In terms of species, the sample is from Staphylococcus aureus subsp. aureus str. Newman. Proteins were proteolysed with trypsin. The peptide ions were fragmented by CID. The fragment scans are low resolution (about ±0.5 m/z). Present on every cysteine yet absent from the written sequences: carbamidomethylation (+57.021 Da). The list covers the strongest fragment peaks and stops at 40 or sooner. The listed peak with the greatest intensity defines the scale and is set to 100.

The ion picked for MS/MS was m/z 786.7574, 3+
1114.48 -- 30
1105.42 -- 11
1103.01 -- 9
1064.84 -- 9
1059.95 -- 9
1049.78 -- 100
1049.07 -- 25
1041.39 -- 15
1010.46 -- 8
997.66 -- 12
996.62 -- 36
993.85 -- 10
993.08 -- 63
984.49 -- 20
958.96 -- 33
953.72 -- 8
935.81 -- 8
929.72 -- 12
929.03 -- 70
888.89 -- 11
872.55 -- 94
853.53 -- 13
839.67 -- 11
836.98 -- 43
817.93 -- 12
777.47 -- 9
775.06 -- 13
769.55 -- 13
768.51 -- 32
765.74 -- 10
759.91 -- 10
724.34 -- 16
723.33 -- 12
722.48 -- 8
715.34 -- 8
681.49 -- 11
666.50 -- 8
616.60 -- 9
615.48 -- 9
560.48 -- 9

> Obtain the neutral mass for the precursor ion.
Neutral mass: 2357.250 Da; formula: (m/z − 1.00728) × 3.

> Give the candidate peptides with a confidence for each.
* MELQLAIDLLNK[+8.0142]EDAAELANK[+8.0142]: near certain

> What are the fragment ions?
y7+ (724.34); y8+ (839.67); y12++ (666.50); y13++ (723.33); y15++ (836.98); y16++ (872.55); y17++ (929.03); y18++ (993.08); y19++ (1049.78); y20++ (1114.48); b5+ (615.48); b14++ (817.93); b15++ (853.53); b16++ (888.89); b17++ (953.72); b20++ (1103.01)

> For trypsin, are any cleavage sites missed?
There are none.